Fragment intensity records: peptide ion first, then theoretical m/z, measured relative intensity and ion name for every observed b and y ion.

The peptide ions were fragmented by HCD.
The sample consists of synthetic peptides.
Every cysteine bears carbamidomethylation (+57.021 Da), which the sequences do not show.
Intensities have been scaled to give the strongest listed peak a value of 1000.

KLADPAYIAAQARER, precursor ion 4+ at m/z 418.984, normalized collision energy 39
MZ=175.1190|INT=395 "y1+"
MZ=230.6350|INT=5 "y3++"
MZ=242.1863|INT=37 "b2+"
MZ=263.1552|INT=21 "b5++"
MZ=266.1535|INT=24 "y4++"
MZ=304.1616|INT=70 "y2+"
MZ=313.2234|INT=170 "b3+"
MZ=330.1828|INT=51 "y5++"
MZ=365.7014|INT=230 "y6++"
MZ=380.2054|INT=8 "b7++"
MZ=401.2199|INT=1000 "y7++"
MZ=428.2504|INT=617 "b4+"
MZ=436.7475|INT=5 "b8++"
MZ=457.2578|INT=26 "b13+++"
MZ=457.7620|INT=630 "y8++"
MZ=460.2627|INT=17 "y3+"
MZ=525.3031|INT=81 "b5+"
MZ=531.2997|INT=32 "y4+"
MZ=539.2936|INT=324 "y9++"
MZ=574.8122|INT=30 "y10++"
MZ=596.3402|INT=215 "b6+"
MZ=623.3386|INT=7 "y11++"
MZ=659.3583|INT=23 "y5+"
MZ=730.3954|INT=33 "y6+"
MZ=759.4036|INT=92 "b7+"
MZ=801.4326|INT=60 "y7+"
MZ=872.4876|INT=9 "b8+"
MZ=914.5167|INT=9 "y8+"

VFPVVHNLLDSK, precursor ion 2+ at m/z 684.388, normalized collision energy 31
MZ=147.1128|INT=59 "y1+"
MZ=234.1448|INT=224 "y2+"
MZ=247.1441|INT=101 "b2+"
MZ=344.1969|INT=36 "b3+"
MZ=345.1951|INT=5 "y6++"
MZ=349.1718|INT=48 "y3+"
MZ=413.7245|INT=25 "y7++"
MZ=443.2653|INT=29 "b4+"
MZ=462.2558|INT=26 "y4+"
MZ=463.2587|INT=80 "y8++"
MZ=512.7929|INT=30 "y9++"
MZ=542.3337|INT=12 "b5+"
MZ=561.3193|INT=1000 "y10++"
MZ=575.3399|INT=26 "y5+"
MZ=634.8535|INT=116 "y11++"
MZ=689.3828|INT=87 "y6+"
MZ=826.4418|INT=194 "y7+"
MZ=906.5196|INT=13 "b8+"
MZ=925.5101|INT=181 "y8+"
MZ=1019.6036|INT=8 "b9+"
MZ=1024.5786|INT=47 "y9+"
MZ=1121.6313|INT=284 "y10+"
MZ=1134.6306|INT=26 "b10+"

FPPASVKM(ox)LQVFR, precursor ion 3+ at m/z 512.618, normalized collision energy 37
MZ=175.1190|INT=1000 "y1+"
MZ=245.1284|INT=384 "b2+"
MZ=322.1874|INT=341 "y2+"
MZ=421.2558|INT=355 "y3+"
MZ=469.2680|INT=308 "y7++"
MZ=549.3143|INT=405 "y4+"
MZ=562.3182|INT=299 "y9++"
MZ=597.8368|INT=301 "y10++"
MZ=646.3632|INT=635 "y11++"
MZ=662.3984|INT=665 "y5+"
MZ=809.4338|INT=373 "y6+"
MZ=937.5288|INT=361 "y7+"
MZ=1036.5972|INT=117 "y8+"
MZ=1123.6293|INT=118 "y9+"

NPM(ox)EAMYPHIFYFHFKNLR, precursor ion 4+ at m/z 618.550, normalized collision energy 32
MZ=175.1190|INT=294 "y1+"
MZ=212.1030|INT=149 "b2+"
MZ=288.2030|INT=42 "y2+"
MZ=339.2083|INT=180 "y5++"
MZ=402.2459|INT=143 "y3+"
MZ=407.7378|INT=220 "y6++"
MZ=481.2720|INT=139 "y7++"
MZ=507.9420|INT=235 "y11+++"
MZ=530.3409|INT=383 "y4+"
MZ=540.2929|INT=718 "y12+++"
MZ=559.2181|INT=57 "b5+"
MZ=594.6473|INT=152 "y13+++"
MZ=636.3378|INT=654 "y9++"
MZ=638.3275|INT=78 "y14+++"
MZ=662.0065|INT=143 "y15+++"
MZ=677.4093|INT=590 "y5+"
MZ=692.8799|INT=774 "y10++"
MZ=705.0208|INT=220 "y16+++"
MZ=809.9357|INT=1000 "y12++"
MZ=814.4683|INT=845 "y6+"
MZ=891.4673|INT=196 "y13++"
MZ=956.9876|INT=69 "y14++"
MZ=961.5366|INT=155 "y7+"
MZ=1124.6000|INT=64 "y8+"
MZ=1271.6683|INT=181 "y9+"

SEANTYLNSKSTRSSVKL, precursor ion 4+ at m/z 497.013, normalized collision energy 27
MZ=132.1019|INT=416 "y1+"
MZ=217.0819|INT=1000 "b2+"
MZ=260.1969|INT=138 "y2+"
MZ=288.1190|INT=115 "b3+"
MZ=402.8982|INT=23 "y11+++"
MZ=439.2587|INT=70 "y8++"
MZ=440.5929|INT=80 "y12+++"
MZ=494.9473|INT=169 "y13+++"
MZ=503.2096|INT=30 "b5+"
MZ=503.3062|INT=57 "y9++"
MZ=528.6299|INT=332 "y14+++"
MZ=546.8222|INT=86 "y10++"
MZ=566.6442|INT=362 "y15+++"
MZ=590.3232|INT=903 "y16+++"
MZ=603.8437|INT=332 "y11++"
MZ=618.6499|INT=44 "b17+++"
MZ=660.3857|INT=505 "y12++"
MZ=741.9174|INT=385 "y13++"
MZ=792.4412|INT=428 "y14++"
MZ=849.4626|INT=65 "y15++"
MZ=1206.6801|INT=23 "y11+"

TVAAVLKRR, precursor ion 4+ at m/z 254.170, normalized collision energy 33
MZ=175.1190|INT=1000 "y1+"
MZ=201.1234|INT=231 "b2+"
MZ=230.1611|INT=141 "y3++"
MZ=272.1605|INT=165 "b3+"
MZ=286.7032|INT=577 "y4++"
MZ=336.2374|INT=257 "y5++"
MZ=371.7560|INT=265 "y6++"
MZ=407.2745|INT=334 "y7++"
MZ=459.3150|INT=120 "y3+"
MZ=572.3991|INT=95 "y4+"

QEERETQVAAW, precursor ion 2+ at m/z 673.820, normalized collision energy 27
MZ=205.0972|INT=1000 "y1+"
MZ=258.1085|INT=21 "b2+"
MZ=276.1343|INT=663 "y2+"
MZ=347.1714|INT=78 "y3+"
MZ=387.1748|INT=13 "b6++"
MZ=446.2398|INT=29 "y4+"
MZ=451.2041|INT=555 "b7++"
MZ=500.7383|INT=601 "b8++"
MZ=536.2569|INT=527 "b9++"
MZ=545.2698|INT=13 "y9++"
MZ=672.2947|INT=11 "b5+"
MZ=773.3424|INT=65 "b6+"
MZ=901.4010|INT=311 "b7+"
MZ=960.4897|INT=15 "y8+"
MZ=1000.4694|INT=409 "b8+"
MZ=1071.5065|INT=698 "b9+"
MZ=1089.5323|INT=33 "y9+"
MZ=1142.5437|INT=717 "b10+"

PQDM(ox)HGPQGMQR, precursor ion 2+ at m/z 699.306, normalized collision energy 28
MZ=175.1190|INT=186 "y1+"
MZ=226.1186|INT=154 "b2+"
MZ=341.1456|INT=406 "b3+"
MZ=488.1810|INT=152 "b4+"
MZ=491.2395|INT=244 "y4+"
MZ=529.2369|INT=191 "y9++"
MZ=586.7504|INT=493 "y10++"
MZ=625.2399|INT=480 "b5+"
MZ=682.2614|INT=540 "b6+"
MZ=716.3508|INT=542 "y6+"
MZ=773.3723|INT=1000 "y7+"
MZ=910.4312|INT=636 "y8+"
MZ=1057.4666|INT=200 "y9+"
MZ=1172.4935|INT=151 "y10+"

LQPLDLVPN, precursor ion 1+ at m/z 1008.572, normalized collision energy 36
MZ=133.0608|INT=58 "y1+"
MZ=230.1135|INT=871 "y2+"
MZ=242.1499|INT=1000 "b2+"
MZ=329.1819|INT=109 "y3+"
MZ=339.2027|INT=382 "b3+"
MZ=452.2867|INT=40 "b4+"
MZ=567.3137|INT=171 "b5+"
MZ=680.3978|INT=177 "b6+"

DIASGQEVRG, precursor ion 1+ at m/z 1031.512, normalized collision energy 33
MZ=229.1183|INT=82 "b2+"
MZ=232.1404|INT=44 "y2+"
MZ=300.1554|INT=95 "b3+"
MZ=331.2088|INT=394 "y3+"
MZ=387.1874|INT=51 "b4+"
MZ=444.2089|INT=26 "b5+"
MZ=460.2514|INT=38 "y4+"
MZ=572.2675|INT=100 "b6+"
MZ=588.3100|INT=39 "y5+"
MZ=645.3315|INT=63 "y6+"
MZ=701.3101|INT=126 "b7+"
MZ=732.3635|INT=50 "y7+"
MZ=800.3785|INT=47 "b8+"
MZ=803.4006|INT=65 "y8+"
MZ=916.4847|INT=1000 "y9+"
MZ=956.4796|INT=110 "b9+"

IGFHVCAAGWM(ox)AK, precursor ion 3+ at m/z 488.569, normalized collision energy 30
MZ=147.1128|INT=678 "y1+"
MZ=171.1128|INT=69 "b2+"
MZ=218.1499|INT=208 "y2+"
MZ=340.1653|INT=79 "y6++"
MZ=365.1853|INT=289 "y3+"
MZ=455.2401|INT=99 "b4+"
MZ=551.2646|INT=209 "y4+"
MZ=554.3085|INT=195 "b5+"
MZ=573.7628|INT=552 "y10++"
MZ=608.2861|INT=1000 "y5+"
MZ=647.2970|INT=55 "y11++"
MZ=675.8077|INT=844 "y12++"
MZ=679.3232|INT=659 "y6+"
MZ=714.3392|INT=96 "b6+"
MZ=785.3763|INT=106 "b7+"
MZ=910.3910|INT=621 "y8+"
MZ=1009.4594|INT=209 "y9+"

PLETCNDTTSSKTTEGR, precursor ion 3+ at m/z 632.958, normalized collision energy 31
MZ=175.1190|INT=94 "y1+"
MZ=211.1441|INT=409 "b2+"
MZ=232.1404|INT=137 "y2+"
MZ=340.1867|INT=185 "b3+"
MZ=389.7063|INT=47 "y7++"
MZ=441.2344|INT=65 "b4+"
MZ=462.2307|INT=107 "y4+"
MZ=534.2700|INT=97 "y10++"
MZ=563.2784|INT=337 "y5+"
MZ=591.7835|INT=77 "y11++"
MZ=601.2650|INT=171 "b5+"
MZ=648.8049|INT=95 "y12++"
MZ=691.3734|INT=108 "y6+"
MZ=728.8203|INT=249 "y13++"
MZ=778.4053|INT=144 "y7+"
MZ=779.3441|INT=643 "y14++"
MZ=830.3349|INT=70 "b7+"
MZ=843.8654|INT=1000 "y15++"
MZ=865.4374|INT=149 "y8+"
MZ=900.4074|INT=566 "y16++"
MZ=966.4850|INT=87 "y9+"
MZ=1067.5327|INT=81 "y10+"

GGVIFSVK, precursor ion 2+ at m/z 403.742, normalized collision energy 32
MZ=115.0502|INT=90 "b2+"
MZ=147.1128|INT=310 "y1+"
MZ=214.1186|INT=291 "b3+"
MZ=246.1812|INT=266 "y2+"
MZ=297.1865|INT=37 "y5++"
MZ=327.2027|INT=13 "b4+"
MZ=333.2133|INT=474 "y3+"
MZ=480.2816|INT=971 "y4+"
MZ=593.3657|INT=1000 "y5+"
MZ=692.4341|INT=88 "y6+"
MZ=749.4556|INT=8 "y7+"